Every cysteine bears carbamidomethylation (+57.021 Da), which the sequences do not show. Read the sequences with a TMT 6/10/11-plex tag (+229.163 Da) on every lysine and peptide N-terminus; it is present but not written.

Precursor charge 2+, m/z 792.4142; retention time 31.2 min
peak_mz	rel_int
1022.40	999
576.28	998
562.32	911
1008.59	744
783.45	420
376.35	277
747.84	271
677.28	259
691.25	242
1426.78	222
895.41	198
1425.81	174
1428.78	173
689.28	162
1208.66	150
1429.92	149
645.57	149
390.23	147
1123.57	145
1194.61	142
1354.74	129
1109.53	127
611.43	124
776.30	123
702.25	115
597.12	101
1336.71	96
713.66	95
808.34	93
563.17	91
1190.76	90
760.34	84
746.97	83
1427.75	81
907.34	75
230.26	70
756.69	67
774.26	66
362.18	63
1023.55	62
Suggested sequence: CADLSMDSVK, confident, 99%
Modifications: only the fixed ones
Theoretical neutral mass: 1582.8101 Da
Error: +2.4 ppm
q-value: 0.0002
From protein: Aftiphilin (Aftph, Q80WT5)
Species: Mus musculus
Stretches of unproven order: none
Marked peaks: 362.18 (a1) | 376.35 (y1) | 390.23 (b1) | 562.32 (y3) | 563.17 (y3 13C) | 576.28 (b3) | 677.28 (y4) | 689.28 (b4) | 776.30 (b5) | 783.45 (p-H2O^2) | 808.34 (y5) | 895.41 (y6) | 907.34 (b6) | 1008.59 (y7) | 1022.40 (b7) | 1023.55 (b7 13C) | 1109.53 (b8) | 1123.57 (y8) | 1194.61 (y9) | 1208.66 (b9)

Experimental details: Sample species: Mus musculus. Liver lysed in urea/EPPS, reduced, alkylated, Lys-C/trypsin digested, TMT11plex labelled with pooled reference channel, basic pH reversed-phase fractionation (12 of 24 fractions), nanoLC on Accucore C18, Orbitrap Fusion Lumos SPS-MS3. Sample details: material: liver; strain: Collaborative Cross inbred strains (mixed); mixed: 10 Collaborative Cross mice of both sexes plus pooled reference channel. Proteolytic enzyme: trypsin. For these measurements the instrument was Orbitrap Fusion Lumos and fragmentation was done by CID. Expect fragment mass errors of up to 0.5 m/z.